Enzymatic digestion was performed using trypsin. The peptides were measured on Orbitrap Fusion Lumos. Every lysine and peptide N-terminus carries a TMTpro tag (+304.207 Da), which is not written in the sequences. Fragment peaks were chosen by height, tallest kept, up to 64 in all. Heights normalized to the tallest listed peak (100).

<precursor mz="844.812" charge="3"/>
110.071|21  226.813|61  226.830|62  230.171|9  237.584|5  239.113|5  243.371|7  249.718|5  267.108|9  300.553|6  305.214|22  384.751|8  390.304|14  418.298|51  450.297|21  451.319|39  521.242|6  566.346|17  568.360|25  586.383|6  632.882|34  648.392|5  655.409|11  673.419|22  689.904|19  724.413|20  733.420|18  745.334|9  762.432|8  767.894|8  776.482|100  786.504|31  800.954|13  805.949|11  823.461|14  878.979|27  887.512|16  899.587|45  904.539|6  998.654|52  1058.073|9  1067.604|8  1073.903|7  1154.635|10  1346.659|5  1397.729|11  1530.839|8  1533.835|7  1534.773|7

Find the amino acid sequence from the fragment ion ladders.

With a charge of 3+, the precursor at m/z 844.812 amounts to 2531.414 Da as a neutral molecule.

y-ion series, C-terminus onward, starting at 19.018 (water plus a proton):
y1 451.319: +432.301 = K(+304.21)
y2 566.346: +115.027 = D
y4 776.482: +210.136 = maybe L/I + P; order not shown
y5 904.539: +128.057 = Q
y6 1067.604: +163.065 = Y
y7 1154.635: +87.031 = S
y9 1397.729: +243.094 = maybe D + Q, or E + N, or G + W; order not shown
y10 1534.773: +137.044 = H
How far from the last y ion to MH+? 997.65 = an unread stretch

b series, read from the N-terminus, starting from a proton (1.007):
b1 418.298: +417.291 = L/I with the terminal +304.21
b3 586.383: +168.085 = maybe A + P; order not shown
b4 673.419: +87.036 = S
b5 786.504: +113.085 = L/I
b6 899.587: +113.083 = L/I
b7 998.654: +99.067 = V

The steps fix L[168.085 Da]SLLVH[243.094 Da]SYQ[210.136 Da]DK, where a mass stands for residues that they leave open. Mass does not tell L from I, so L stands for either.

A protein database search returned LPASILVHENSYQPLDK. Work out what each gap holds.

Gap 168.085 -> PA (168.090)
Gap 243.094 -> EN (243.086)
Gap 210.136 -> PL (210.137)
Total: 2531.424 Da calculated, 2531.414 Da from the precursor.

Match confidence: secure
Assignments:
y4 776.482
b7 998.654
b1 418.298
b6 899.587
y1 451.319
b9++ 632.882
b5 786.504
b13++ 878.979
b8++ 568.360
cleaved tag 305.214
b4 673.419
Imm-H 110.071
b11-H2O++ 724.413
b10++ 689.904
b11++ 733.420
y2 566.346
y5-NH3 887.512
a1 390.304
b12-H2O++ 805.949
y9 1397.729
b4-H2O 655.409
y7 1154.635
y16++ 1058.073
internal HE 267.108
y6 1067.604
y10++ 767.894
y10 1534.773
y5 904.539
b3 586.383
internal HE-CO 239.113